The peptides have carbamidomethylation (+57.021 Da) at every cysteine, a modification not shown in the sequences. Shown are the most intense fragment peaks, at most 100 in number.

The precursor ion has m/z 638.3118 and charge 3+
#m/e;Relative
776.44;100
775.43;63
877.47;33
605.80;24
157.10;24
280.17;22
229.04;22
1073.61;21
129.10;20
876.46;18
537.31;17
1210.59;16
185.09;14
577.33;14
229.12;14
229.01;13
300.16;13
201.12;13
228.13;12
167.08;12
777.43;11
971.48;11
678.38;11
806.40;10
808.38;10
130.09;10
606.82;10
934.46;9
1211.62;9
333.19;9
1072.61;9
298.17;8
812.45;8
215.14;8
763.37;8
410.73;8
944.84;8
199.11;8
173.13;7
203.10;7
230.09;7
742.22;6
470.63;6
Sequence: GVAASTTDPAAAHAMLDSAR (probable)
Matched intensity: 18%; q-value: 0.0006
Matched peaks: 605.80 is y(12)++, 157.10 is b(2), 129.10 is a(2), 1210.59 is y(12), 228.13 is b(3), 971.48 is y(9), 333.19 is y(3), 763.37 is y(7)

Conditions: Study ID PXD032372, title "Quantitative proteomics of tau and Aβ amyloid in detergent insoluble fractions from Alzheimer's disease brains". The sample material stems from Homo sapiens. Experimental condition: material: frontal cortex; clinical group: Alzheimer's disease. The proteins had been digested by trypsin. The peptide ions were fragmented by HCD; the mass spectrometer was Orbitrap Eclipse.